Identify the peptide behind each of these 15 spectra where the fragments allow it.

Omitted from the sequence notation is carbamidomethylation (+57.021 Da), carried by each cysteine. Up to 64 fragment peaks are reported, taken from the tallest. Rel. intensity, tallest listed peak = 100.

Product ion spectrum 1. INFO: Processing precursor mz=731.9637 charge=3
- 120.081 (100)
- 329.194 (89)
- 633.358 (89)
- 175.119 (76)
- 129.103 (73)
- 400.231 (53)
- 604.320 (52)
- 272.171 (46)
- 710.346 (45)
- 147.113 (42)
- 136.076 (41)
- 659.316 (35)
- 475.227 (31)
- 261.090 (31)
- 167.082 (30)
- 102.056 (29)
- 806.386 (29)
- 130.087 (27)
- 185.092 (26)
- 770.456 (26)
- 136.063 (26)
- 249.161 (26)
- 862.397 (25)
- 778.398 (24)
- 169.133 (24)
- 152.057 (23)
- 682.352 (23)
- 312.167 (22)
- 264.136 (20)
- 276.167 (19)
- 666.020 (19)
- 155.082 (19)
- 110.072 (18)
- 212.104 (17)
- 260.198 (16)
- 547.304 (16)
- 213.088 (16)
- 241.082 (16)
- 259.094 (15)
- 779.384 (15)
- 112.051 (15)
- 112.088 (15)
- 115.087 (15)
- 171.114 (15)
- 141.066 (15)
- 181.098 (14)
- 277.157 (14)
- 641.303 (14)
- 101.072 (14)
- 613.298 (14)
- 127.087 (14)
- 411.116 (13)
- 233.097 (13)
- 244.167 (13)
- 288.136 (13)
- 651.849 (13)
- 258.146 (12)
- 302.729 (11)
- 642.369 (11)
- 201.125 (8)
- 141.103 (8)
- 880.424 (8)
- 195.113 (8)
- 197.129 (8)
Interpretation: no confident match

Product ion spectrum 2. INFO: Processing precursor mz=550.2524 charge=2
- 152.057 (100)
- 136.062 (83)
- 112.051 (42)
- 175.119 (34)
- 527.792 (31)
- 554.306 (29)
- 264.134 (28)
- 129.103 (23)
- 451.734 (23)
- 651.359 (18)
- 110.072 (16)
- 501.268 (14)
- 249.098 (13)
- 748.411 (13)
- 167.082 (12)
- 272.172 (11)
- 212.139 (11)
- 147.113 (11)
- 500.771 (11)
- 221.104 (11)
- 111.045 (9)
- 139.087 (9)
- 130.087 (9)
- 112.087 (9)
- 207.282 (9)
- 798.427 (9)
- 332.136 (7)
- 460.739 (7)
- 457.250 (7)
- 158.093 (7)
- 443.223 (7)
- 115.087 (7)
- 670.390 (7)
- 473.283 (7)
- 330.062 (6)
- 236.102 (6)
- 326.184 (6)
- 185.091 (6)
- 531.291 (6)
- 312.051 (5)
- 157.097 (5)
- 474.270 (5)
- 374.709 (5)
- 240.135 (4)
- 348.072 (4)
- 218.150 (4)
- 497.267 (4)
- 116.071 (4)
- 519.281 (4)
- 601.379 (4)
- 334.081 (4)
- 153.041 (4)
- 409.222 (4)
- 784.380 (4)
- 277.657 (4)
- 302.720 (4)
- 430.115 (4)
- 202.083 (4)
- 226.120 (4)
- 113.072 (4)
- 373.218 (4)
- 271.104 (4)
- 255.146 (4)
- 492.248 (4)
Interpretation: PSS(ph)PPPPGGAR, 95%
Error: +3.9 ppm
What each peak is: 112.087 is immonium R-NH3, 157.097 is a2, 158.093 is y1-NH3, 167.082 is b2-H2O, 175.119 is y1, 185.091 is b2, 277.657 is y6^2, 326.184 is y7^2, 334.081 is b3-H2O, 374.709 is y8^2, 409.222 is y9-H3PO4^2, 457.250 is y5, 501.268 is precursor-H3PO4^2, 554.306 is y6, 651.359 is y7, 748.411 is y8

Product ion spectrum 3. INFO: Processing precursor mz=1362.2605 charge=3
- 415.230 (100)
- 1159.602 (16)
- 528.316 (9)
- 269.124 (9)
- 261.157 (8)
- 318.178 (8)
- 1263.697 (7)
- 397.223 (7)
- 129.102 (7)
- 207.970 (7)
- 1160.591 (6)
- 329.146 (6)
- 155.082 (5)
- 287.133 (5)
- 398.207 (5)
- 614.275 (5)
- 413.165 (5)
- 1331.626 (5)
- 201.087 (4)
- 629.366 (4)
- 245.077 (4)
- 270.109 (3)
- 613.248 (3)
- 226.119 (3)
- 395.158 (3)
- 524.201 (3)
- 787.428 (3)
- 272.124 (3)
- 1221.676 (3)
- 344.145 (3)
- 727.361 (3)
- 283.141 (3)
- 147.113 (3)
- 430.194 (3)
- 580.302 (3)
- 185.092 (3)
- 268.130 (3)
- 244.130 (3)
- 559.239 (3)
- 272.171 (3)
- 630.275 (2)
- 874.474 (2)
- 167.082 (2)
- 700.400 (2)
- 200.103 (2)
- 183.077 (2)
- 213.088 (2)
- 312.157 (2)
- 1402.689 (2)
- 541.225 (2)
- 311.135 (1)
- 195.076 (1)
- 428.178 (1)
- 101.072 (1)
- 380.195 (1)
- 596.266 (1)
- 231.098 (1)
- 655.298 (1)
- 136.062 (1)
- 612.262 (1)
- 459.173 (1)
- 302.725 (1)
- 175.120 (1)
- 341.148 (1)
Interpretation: unknown

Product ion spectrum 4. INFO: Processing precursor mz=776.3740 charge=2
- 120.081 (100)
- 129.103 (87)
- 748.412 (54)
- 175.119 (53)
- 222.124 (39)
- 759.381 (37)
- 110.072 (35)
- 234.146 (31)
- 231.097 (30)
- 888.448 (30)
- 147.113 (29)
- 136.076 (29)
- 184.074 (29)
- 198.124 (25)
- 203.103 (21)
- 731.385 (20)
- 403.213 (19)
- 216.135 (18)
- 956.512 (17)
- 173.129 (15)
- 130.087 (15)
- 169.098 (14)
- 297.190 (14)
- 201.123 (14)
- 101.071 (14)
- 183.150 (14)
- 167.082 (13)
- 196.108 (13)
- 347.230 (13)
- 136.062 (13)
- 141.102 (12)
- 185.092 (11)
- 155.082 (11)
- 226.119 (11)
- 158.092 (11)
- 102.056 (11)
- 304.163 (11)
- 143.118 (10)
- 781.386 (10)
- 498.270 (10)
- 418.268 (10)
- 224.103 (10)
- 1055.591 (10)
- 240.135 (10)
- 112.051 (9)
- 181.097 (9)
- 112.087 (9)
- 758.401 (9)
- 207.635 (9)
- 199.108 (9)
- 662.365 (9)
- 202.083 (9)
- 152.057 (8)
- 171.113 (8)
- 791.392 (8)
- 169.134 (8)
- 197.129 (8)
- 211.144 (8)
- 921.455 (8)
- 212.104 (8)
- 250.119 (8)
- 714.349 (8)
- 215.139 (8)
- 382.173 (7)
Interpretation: S(ph)NSKVYDIFALSK, 80%; SNS(ph)KVYDIFALSK, 20%
What each peak is for the first candidate: 120.081 is immonium F, 129.103 is y1-H2O, 130.087 is y1-NH3, 136.076 is immonium Y, 147.113 is y1, 184.074 is b2-H3PO4, 216.135 is y2-H2O, 234.146 is y2, 347.230 is y3, 418.268 is y4, 498.270 is b5-H3PO4, 956.512 is y8

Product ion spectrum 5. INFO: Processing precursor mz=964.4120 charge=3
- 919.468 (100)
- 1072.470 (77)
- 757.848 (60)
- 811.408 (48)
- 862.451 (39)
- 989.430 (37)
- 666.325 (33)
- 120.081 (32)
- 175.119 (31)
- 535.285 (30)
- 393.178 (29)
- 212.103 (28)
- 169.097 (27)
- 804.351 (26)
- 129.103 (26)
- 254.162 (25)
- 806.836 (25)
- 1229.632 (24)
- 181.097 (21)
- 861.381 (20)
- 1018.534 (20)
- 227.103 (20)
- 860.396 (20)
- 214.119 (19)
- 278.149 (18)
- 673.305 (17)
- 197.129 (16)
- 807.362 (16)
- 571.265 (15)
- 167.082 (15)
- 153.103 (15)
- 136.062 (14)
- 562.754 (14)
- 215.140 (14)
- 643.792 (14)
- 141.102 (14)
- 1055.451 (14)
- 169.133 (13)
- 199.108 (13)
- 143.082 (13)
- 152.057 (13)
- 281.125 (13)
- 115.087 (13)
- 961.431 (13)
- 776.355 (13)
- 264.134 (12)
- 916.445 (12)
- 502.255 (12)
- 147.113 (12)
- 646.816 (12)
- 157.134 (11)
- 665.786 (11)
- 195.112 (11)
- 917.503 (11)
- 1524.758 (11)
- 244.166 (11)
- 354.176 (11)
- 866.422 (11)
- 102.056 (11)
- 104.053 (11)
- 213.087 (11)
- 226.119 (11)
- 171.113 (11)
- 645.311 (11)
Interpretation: RPSGGSMMGQT(ph)PPES(ph)PNVGPVMGTTTR selected as M+2, 99%
What each peak is: 102.056 is immonium E, 104.053 is immonium M, 169.133 is internal PV-CO, 175.119 is y1, 195.112 is internal PP, 197.129 is internal PV, 199.108 is internal PE-CO, 212.103 is internal PN, 214.119 is internal NV, 227.103 is internal PE, 254.162 is b2, 535.285 is y5, 645.311 is a7, 666.325 is y6, 673.305 is b7, 776.355 is a8, 804.351 is b8, 811.408 is y16-H3PO4^2, 860.396 is y16^2, 862.451 is y8, 919.468 is y9, 961.431 is a10, 989.430 is b10, 1018.534 is y10, 1072.470 is b11-H3PO4, 1229.632 is y12, 1524.758 is y15-H3PO4

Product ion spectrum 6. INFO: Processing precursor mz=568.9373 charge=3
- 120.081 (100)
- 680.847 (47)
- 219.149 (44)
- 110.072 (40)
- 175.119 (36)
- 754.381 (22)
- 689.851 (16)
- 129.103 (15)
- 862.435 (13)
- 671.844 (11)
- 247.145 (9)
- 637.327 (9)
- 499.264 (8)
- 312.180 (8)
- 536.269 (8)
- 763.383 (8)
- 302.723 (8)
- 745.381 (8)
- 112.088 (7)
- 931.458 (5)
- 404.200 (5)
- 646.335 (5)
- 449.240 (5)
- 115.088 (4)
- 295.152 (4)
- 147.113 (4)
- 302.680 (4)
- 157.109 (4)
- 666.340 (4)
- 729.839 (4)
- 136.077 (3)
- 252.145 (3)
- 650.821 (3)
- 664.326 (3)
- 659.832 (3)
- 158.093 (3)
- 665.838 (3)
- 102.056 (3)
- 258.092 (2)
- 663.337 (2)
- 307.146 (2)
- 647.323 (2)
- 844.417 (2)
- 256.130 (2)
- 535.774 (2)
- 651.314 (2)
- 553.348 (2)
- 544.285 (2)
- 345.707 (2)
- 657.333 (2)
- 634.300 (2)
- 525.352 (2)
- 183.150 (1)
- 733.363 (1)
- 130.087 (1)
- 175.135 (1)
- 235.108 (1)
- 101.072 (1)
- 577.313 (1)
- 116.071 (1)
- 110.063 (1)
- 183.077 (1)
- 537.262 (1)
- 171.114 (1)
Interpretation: VFSSVRS(ph)PTQSHHR, 95%
Error: +0.4 ppm
What each peak is: 101.072 is immonium Q, 110.072 is immonium H, 112.088 is immonium R-NH3, 120.081 is immonium F, 157.109 is y1-H2O, 158.093 is y1-NH3, 175.119 is y1, 219.149 is a2, 235.108 is internal FS, 247.145 is b2, 295.152 is y2-NH3, 312.180 is y2, 449.240 is y3, 536.269 is y4, 544.285 is y9-H3PO4^2, 634.300 is y10-NH3^2, 637.327 is y11-H3PO4^2, 664.326 is y5, 680.847 is y12-H3PO4^2, 729.839 is y12^2, 754.381 is y13-H3PO4^2, 844.417 is y7-H2O, 862.435 is y7, 931.458 is y8-H3PO4

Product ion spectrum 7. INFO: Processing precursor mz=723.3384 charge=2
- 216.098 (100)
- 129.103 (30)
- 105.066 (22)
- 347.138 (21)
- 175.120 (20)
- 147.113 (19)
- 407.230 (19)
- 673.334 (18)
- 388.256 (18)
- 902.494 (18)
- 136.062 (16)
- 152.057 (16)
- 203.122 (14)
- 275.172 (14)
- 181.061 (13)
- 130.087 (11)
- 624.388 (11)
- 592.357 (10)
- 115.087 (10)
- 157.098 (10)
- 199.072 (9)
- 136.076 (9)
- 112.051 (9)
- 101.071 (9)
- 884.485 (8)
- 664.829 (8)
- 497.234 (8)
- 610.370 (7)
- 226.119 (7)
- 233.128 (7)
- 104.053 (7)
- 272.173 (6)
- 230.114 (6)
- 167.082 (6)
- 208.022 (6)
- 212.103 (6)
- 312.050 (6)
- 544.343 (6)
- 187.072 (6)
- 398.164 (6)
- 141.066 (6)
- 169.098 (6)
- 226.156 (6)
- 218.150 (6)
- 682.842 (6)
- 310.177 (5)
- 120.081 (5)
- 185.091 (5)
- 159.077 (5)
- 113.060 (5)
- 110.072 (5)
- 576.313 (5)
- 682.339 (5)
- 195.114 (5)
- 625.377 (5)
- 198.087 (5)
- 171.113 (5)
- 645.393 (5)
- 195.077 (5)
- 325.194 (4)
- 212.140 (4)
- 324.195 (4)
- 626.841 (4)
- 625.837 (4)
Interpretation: SQMVS(ph)STTGVLGAK, 55%; SQMVSS(ph)TTGVLGAK, 30%; SQMVSST(ph)TGVLGAK, 10%
What each peak is for the first candidate: 101.071 is immonium Q, 104.053 is immonium M, 129.103 is y1-H2O, 130.087 is y1-NH3, 147.113 is y1, 198.087 is b2-H2O, 199.072 is b2-NH3, 216.098 is b2, 218.150 is y2, 275.172 is y3, 347.138 is b3, 388.256 is y4, 544.343 is y6, 645.393 is y7, 902.494 is y10-H3PO4

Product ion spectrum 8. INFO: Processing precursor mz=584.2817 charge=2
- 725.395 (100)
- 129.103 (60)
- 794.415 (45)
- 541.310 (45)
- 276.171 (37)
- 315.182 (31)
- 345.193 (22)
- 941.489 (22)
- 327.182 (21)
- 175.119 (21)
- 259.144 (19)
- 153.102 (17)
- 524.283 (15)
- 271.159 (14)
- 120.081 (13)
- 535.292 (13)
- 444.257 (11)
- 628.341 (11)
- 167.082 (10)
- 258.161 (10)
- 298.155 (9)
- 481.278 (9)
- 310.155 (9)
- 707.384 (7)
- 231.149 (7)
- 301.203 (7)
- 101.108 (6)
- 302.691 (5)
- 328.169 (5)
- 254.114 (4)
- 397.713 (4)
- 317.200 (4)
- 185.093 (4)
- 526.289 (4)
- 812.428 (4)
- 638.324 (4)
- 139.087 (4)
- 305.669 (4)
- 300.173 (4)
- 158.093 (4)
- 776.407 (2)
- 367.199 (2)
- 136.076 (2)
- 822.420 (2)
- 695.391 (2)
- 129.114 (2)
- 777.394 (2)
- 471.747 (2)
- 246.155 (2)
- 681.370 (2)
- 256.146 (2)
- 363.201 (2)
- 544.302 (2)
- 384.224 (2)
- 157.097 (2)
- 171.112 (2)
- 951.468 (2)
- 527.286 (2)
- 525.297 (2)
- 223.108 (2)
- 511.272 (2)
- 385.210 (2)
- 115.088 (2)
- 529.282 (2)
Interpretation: KFS(ph)PSPPTAR, 99%
Error: +0.3 ppm
What each peak is: 101.108 is a1, 120.081 is immonium F, 129.114 is immonium R, 157.097 is internal PS-CO, 158.093 is y1-NH3, 167.082 is internal PS-H2O, 175.119 is y1, 185.093 is internal PS, 246.155 is y2, 258.161 is b2-H2O, 259.144 is b2-NH3, 271.159 is y5^2, 276.171 is b2, 305.669 is y6-H2O^2, 345.193 is b3-H3PO4, 363.201 is y7^2, 367.199 is internal PPTA, 397.713 is y8-H3PO4^2, 444.257 is y4, 524.283 is y5-NH3, 529.282 is b5-H3PO4, 535.292 is precursor-H3PO4^2, 541.310 is y5, 628.341 is y6, 707.384 is y7-H2O, 725.395 is y7, 794.415 is y8-H3PO4, 941.489 is y9-H3PO4

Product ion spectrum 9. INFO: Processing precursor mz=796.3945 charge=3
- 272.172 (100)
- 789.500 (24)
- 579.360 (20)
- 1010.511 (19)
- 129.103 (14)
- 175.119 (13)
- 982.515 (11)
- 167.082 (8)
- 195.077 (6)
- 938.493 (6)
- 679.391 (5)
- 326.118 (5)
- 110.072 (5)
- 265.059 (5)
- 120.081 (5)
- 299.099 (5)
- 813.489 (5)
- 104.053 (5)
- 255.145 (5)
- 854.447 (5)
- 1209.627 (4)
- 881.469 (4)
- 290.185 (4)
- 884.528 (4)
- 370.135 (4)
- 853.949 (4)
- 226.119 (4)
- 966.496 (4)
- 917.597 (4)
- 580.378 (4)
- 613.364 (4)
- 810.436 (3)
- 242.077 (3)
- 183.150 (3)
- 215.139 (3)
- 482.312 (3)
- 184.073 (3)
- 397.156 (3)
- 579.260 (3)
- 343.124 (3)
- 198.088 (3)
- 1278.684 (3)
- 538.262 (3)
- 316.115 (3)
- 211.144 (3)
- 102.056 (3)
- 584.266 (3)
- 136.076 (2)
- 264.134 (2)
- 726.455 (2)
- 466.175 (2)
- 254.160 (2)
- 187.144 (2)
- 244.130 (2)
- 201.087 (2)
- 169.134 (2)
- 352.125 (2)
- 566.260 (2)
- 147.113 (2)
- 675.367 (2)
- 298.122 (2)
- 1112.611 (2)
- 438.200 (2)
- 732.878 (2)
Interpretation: TPRPGAVMAEPS(ph)PMASILLDPR selected as M+1, 99%
What each peak is: 102.056 is immonium E, 104.053 is immonium M, 175.119 is y1, 201.087 is internal AE, 226.119 is internal PGA, 254.160 is y2-H2O, 255.145 is b5^2, 265.059 is internal PS(ph), 272.172 is y2, 613.364 is y5, 679.391 is b7, 726.455 is y6, 810.436 is b8, 813.489 is y7, 881.469 is b9, 884.528 is y8, 982.515 is a10, 1010.511 is b10, 1112.611 is y10, 1278.684 is y12-H3PO4

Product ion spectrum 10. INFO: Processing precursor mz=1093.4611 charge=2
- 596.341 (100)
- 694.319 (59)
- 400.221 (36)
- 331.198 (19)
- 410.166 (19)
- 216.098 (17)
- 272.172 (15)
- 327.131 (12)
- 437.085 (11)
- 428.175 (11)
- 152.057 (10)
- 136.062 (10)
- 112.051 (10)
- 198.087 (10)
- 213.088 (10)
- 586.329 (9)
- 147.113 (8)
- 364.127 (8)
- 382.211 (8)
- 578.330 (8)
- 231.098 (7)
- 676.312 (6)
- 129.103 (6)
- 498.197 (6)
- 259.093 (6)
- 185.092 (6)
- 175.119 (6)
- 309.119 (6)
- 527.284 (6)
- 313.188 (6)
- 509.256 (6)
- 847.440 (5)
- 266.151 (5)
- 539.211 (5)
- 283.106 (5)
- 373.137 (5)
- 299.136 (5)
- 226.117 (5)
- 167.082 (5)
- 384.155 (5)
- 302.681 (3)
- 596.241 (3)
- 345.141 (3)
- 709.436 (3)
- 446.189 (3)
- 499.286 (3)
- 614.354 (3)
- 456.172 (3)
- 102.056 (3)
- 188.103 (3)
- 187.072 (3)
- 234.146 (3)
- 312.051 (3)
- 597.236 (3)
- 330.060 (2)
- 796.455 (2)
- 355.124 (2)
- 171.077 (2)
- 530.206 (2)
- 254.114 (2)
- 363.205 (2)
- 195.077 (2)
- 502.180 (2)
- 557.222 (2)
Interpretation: none found

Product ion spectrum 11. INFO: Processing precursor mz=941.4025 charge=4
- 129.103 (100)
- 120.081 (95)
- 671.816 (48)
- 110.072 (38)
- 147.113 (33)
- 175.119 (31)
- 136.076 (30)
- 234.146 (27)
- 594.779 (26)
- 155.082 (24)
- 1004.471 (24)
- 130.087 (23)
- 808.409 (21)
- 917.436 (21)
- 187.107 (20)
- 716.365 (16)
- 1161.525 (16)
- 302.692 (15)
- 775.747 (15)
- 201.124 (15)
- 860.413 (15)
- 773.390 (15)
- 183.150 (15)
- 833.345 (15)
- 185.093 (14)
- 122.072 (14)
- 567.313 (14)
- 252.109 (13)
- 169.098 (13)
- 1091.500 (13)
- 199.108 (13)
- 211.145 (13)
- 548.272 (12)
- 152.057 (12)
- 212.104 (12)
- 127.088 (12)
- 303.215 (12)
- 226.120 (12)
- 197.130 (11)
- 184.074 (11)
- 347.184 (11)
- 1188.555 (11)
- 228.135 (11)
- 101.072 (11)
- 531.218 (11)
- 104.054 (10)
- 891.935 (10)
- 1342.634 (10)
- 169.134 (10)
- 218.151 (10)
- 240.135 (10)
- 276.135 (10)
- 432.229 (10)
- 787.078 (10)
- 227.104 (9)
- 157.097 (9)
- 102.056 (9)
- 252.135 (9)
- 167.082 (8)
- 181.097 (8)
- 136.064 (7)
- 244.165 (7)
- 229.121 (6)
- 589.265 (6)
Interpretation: unassigned

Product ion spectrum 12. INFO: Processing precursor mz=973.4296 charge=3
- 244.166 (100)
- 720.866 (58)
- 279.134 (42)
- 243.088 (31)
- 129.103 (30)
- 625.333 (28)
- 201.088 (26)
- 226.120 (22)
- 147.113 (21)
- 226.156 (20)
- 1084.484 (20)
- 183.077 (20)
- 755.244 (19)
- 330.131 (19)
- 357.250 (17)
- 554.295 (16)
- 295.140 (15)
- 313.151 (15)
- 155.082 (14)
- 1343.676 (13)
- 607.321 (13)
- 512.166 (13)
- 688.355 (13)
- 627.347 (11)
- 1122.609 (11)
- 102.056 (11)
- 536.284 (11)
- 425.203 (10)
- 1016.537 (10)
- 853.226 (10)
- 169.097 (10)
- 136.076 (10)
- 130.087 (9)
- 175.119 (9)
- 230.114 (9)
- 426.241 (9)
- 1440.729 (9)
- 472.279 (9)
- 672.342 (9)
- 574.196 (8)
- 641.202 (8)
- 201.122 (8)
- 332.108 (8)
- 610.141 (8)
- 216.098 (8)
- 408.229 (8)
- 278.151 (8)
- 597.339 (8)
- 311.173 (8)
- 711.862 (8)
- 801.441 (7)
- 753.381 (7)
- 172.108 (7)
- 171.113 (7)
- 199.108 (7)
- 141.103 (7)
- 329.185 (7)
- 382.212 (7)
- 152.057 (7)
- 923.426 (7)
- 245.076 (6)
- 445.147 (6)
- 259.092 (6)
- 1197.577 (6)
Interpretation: unknown

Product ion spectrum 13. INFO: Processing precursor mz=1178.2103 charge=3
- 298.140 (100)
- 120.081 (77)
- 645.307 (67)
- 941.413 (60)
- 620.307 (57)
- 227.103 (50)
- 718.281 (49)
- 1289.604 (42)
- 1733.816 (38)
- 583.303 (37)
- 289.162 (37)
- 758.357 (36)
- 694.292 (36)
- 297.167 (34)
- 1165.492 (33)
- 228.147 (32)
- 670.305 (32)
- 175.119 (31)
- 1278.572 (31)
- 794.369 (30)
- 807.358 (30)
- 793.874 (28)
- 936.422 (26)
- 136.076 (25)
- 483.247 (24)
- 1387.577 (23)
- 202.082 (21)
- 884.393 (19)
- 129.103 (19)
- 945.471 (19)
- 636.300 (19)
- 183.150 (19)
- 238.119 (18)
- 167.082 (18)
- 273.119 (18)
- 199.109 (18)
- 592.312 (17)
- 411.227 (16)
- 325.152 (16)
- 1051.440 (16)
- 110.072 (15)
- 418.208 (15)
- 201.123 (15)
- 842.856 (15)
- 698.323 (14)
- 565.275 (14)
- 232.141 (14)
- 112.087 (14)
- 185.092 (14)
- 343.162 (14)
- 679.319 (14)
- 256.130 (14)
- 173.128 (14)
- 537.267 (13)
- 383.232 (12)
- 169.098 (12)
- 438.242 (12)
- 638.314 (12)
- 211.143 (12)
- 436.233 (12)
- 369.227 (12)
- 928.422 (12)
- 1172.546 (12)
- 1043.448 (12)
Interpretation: RAS(ph)WHPLDQTDPEALPSASLLNDEQNFEGGR selected as M+2, 99%
What each peak is: 110.072 is immonium H, 112.087 is immonium R-NH3, 120.081 is immonium F, 167.082 is internal PS-H2O, 173.128 is internal SL-CO, 175.119 is y1, 183.150 is internal PL-CO, 185.092 is internal PS, 199.109 is internal PE-CO, 201.123 is internal SL, 211.143 is internal PL, 227.103 is internal PE, 228.147 is b2, 232.141 is y2, 238.119 is internal PSA-H2O, 256.130 is internal PSA, 289.162 is y3, 297.167 is b3-H3PO4, 298.140 is internal PEA, 343.162 is internal LND, 411.227 is internal PEAL, 418.208 is y4, 483.247 is b4-H3PO4, 537.267 is b9-H3PO4^2, 565.275 is y5, 620.307 is b5-H3PO4, 645.307 is b11-H3PO4^2, 670.305 is internal PLDQTD, 679.319 is y6, 694.292 is b11^2, 718.281 is b5, 758.357 is b13-H3PO4^2, 793.874 is b14-H3PO4^2, 794.369 is b14-H3PO4^2 isotope, 842.856 is b14^2, 928.422 is b7, 936.422 is y8, 945.471 is b8-H3PO4, 1043.448 is b8, 1051.440 is y9, 1165.492 is y10, 1278.572 is y11, 1289.604 is b11-H3PO4, 1387.577 is b11, 1733.816 is y16

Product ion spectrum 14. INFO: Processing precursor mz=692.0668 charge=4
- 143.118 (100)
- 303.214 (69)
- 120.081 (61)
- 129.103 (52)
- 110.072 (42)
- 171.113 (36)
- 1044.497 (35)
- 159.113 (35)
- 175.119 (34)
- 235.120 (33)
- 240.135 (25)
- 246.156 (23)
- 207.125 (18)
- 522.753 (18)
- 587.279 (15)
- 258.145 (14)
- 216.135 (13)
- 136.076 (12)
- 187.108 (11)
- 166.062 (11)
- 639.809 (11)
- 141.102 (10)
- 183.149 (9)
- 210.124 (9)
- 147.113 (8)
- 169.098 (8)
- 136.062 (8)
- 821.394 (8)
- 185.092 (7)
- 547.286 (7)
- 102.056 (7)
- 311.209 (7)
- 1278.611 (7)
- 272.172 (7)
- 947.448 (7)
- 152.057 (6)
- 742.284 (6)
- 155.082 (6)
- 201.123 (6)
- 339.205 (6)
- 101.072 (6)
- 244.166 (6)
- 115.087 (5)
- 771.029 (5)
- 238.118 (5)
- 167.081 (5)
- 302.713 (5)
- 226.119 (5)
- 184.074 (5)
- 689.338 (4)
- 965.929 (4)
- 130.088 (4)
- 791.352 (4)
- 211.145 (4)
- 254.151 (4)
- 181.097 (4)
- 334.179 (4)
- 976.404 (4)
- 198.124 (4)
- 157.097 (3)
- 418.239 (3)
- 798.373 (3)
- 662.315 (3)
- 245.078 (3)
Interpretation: unassigned

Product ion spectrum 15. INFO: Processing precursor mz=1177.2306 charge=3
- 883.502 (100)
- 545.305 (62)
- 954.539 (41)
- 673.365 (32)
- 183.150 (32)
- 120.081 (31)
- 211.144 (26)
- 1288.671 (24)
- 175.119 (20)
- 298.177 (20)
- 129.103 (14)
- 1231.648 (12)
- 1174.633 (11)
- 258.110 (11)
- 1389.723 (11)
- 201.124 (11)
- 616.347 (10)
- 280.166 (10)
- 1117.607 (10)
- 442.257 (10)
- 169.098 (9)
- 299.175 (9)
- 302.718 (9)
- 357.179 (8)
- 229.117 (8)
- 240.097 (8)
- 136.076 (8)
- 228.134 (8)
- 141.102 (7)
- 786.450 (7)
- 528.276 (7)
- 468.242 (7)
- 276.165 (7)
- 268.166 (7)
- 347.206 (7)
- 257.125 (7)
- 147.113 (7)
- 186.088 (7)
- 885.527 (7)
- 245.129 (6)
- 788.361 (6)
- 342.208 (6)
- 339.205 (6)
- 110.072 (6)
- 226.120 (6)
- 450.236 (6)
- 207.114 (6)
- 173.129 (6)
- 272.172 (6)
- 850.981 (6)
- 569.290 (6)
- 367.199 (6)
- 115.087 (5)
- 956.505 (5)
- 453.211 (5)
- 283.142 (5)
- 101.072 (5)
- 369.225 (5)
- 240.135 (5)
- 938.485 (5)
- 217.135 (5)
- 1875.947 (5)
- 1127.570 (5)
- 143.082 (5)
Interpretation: no reliable match

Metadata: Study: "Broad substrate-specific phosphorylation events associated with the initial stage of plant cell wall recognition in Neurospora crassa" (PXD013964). organism=Neurospora crassa. Source instrument: Q Exactive.